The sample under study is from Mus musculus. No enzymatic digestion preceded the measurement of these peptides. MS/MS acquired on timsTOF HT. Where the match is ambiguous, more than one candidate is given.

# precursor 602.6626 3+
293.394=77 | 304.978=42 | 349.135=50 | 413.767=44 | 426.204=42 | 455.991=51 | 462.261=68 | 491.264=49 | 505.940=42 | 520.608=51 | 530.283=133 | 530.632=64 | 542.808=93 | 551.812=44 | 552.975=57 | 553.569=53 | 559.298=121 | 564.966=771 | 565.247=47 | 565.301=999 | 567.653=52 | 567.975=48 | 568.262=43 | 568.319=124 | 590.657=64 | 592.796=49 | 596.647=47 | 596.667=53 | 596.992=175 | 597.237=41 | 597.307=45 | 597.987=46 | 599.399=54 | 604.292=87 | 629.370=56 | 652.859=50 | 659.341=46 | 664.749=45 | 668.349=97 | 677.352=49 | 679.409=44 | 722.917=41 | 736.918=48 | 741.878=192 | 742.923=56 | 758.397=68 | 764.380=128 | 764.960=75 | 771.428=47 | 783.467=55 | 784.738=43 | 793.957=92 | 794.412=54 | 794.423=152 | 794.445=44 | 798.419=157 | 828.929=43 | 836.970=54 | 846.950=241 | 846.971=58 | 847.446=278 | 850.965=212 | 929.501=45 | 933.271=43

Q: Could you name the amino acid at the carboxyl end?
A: It is serine (S).

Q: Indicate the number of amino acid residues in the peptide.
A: Its length is 18 residues.

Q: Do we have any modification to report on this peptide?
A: No, there is none to report.

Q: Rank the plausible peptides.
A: LPLFKPSASTSKVTAGDS (prob. 99%)

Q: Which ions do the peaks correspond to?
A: 349.135: y(4)+ | 564.966: y(17)+++ | 565.301: y(17)+++ M+1 | 596.647: precursor-H2O+++ | 596.992: precursor-NH3+++ | 599.399: b(5)+ | 604.292: y(13)++ | 629.370: b(12)++ | 659.341: y(7)-H2O+ | 668.349: y(14)++ | 677.352: y(7)+ | 679.409: b(6)-NH3+ | 741.878: y(15)++ | 764.380: y(8)+ | 783.467: b(7)+ | 798.419: y(16)++ | 846.950: y(17)++ | 847.446: y(17)++ M+1 | 850.965: b(17)++